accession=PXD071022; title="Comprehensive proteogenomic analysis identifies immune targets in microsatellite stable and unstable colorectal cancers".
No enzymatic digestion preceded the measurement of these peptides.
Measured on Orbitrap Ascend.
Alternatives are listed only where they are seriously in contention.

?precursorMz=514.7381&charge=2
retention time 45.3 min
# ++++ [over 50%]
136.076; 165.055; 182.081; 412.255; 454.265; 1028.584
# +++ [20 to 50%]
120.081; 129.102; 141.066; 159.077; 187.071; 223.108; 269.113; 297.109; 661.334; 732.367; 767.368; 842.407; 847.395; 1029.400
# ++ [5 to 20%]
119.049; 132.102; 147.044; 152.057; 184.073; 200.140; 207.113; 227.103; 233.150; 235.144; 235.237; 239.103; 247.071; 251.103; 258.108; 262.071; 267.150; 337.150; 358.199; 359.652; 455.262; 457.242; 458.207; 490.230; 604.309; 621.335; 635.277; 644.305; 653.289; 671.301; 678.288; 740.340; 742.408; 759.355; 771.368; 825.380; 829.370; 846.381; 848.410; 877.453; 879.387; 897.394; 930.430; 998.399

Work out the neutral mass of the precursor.
The calculation (m/z − 1.00728) × 2 returns 1027.462 Da.

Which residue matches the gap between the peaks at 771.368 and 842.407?
Spacing 71.039 -> alanine (A), residue mass 71.037.

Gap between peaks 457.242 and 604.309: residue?
The spacing of 147.067 matches phenylalanine (F), whose residue mass is 147.068.

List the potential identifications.
GEAKAFQDY
Certainty: 0.99

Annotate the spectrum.
182.081,y1
297.109,y2
771.368,y6
842.407,y7
187.071,b2
258.108,b3
457.242,b5
604.309,b6
732.367,b7
847.395,b8
825.380,y7-NH3
159.077,a2
120.081,imm. F
136.076,imm. Y

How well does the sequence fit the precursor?
The calculated m/z equals 514.7378; accordingly, the error equals +0.6 ppm.

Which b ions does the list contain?
b2, b3, b5, b6, b7 and b8.